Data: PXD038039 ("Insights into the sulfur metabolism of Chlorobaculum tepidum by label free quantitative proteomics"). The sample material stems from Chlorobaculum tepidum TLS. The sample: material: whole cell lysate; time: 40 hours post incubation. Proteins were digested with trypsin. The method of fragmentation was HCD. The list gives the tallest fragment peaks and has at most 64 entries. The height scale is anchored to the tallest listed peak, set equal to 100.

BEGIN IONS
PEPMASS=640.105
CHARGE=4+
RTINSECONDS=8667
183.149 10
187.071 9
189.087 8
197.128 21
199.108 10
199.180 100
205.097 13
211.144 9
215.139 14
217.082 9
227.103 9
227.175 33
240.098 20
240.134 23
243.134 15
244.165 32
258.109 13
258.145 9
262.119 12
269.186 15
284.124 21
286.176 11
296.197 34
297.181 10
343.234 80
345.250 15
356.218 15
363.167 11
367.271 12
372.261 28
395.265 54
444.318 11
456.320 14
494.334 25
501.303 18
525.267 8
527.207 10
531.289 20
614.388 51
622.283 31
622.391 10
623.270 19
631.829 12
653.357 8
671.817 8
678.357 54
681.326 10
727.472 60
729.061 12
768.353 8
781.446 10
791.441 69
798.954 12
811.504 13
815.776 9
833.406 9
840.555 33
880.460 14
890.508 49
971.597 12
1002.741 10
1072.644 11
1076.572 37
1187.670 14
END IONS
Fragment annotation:
244.165	y(2)
372.261	y(3)
501.303	y(4)
614.388	y(5)
727.472	y(6)
840.555	y(7)
971.597	y(8)
1072.644	y(9)
1187.670	y(10)
798.954	y(14)++
227.175	b(2)
356.218	b(3)
833.406	b(7)
199.180	a(2)
525.267	int. PVNVD
Shortlist:
1. LLEQEGYKPVNVDTMLLLEKPK (99%)
Formula: C116H193N27O35S; Calculated mass: 2556.3873 Da; Explained intensity: 32%; Bonds covered: 13 of 21; Taxon: Chlorobaculum tepidum; Measured neutral mass: 2556.391 Da; Residues the ladder does not order: Q4-Y7, P9-V12, P21-K22
Looks chimeric with: GFGEVLFLNER, 2+, precursor 640.83. Ions: b(2) 205.097, b(3) 262.119, y(4) 531.289, y(5) 678.357, y(6) 791.441, y(7) 890.508, y(9) 1076.572